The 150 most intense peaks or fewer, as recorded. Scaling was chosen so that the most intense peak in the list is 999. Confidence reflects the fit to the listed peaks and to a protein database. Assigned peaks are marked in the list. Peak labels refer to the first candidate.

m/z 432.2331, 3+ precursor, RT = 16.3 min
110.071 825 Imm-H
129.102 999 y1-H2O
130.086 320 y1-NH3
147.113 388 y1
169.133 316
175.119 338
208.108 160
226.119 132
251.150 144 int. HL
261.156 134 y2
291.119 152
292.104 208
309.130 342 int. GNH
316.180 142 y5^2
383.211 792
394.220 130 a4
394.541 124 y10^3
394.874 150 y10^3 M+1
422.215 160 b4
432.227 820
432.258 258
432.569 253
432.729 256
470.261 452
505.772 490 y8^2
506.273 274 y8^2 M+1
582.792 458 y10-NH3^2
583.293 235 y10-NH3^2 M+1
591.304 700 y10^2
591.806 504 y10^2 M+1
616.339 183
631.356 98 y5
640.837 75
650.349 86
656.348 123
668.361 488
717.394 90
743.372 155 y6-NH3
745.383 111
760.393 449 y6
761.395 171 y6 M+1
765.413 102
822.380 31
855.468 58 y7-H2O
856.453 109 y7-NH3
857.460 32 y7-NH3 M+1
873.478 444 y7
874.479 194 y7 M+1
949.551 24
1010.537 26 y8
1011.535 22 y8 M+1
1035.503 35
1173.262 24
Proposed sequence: LGNHLEDRVNK, probability 99%
Chemical formula: C54H91N19O18 | Matched intensity: 60% | Bond coverage: 7 of 10 | Source protein: CREB-binding protein (CREBBP, Q92793) | Position in protein: 1334-1344 | Neutral mass: 1293.677 Da | Residues the ladder does not order: G2-N3, D7-V9

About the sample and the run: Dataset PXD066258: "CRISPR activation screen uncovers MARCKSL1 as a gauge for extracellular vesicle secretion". Derived from Homo sapiens. Digested with trypsin. Frag. method: HCD.